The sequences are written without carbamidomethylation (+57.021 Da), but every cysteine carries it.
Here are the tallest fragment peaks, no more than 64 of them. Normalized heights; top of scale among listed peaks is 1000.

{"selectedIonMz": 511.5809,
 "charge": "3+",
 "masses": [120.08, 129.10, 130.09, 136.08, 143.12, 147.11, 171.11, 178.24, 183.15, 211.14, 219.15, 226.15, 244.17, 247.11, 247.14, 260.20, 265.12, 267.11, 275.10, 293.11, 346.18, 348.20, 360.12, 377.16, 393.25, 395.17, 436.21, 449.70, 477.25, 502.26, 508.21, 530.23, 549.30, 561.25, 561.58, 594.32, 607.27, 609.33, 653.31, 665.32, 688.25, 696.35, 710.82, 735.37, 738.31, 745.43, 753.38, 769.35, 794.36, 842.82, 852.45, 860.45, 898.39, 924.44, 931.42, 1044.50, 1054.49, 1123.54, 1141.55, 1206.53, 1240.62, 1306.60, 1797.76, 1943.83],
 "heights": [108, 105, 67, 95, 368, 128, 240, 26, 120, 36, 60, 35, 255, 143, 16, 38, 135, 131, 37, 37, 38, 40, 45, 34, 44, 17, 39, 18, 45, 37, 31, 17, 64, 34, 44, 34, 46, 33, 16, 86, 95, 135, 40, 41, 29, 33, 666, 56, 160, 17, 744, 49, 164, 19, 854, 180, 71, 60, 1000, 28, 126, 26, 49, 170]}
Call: EYVPIHEYEEPK (99%)
Mods: none
Chemical formula: C71H101N15O23
Theoretical neutral mass: 1531.7195 Da
Error: +0.9 ppm
Bond coverage: 8 of 11
Order not fixed by the main ion series: E1-Y2, Y8-E10
Ions assigned: 129.10 y1-18 | 130.09 y1-17 | 136.08 imm. Y | 147.11 y1 | 183.15 internal-PI-28 | 211.14 internal-PI | 226.15 y2-18 | 244.17 y2 | 265.12 a2 | 267.11 internal-HE | 275.10 b2-18 | 293.11 b2 | 348.20 internal-PIH | 477.25 internal-PIHE | 665.32 y5 | 769.35 internal-PIHEYE | 794.36 y6 | 931.42 y7 | 1044.50 y8 | 1123.54 y9-18 | 1141.55 y9 | 1240.62 y10

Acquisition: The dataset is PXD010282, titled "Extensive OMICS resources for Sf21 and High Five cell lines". The study's record names Spodoptera frugiperda and Trichoplusia ni. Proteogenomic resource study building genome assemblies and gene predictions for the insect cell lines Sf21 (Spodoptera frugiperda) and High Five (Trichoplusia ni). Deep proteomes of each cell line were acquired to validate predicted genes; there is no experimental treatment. Sample conditions: strain: High Five; material: cells; extract: tryptic peptides, high pH reversed-phase prefractionated; method: MaxQuant Andromeda peak list, HCD FTMS. Digestion protease: trypsin. Fragment peaks have been charge-reduced to 1+ wherever their charge could be determined.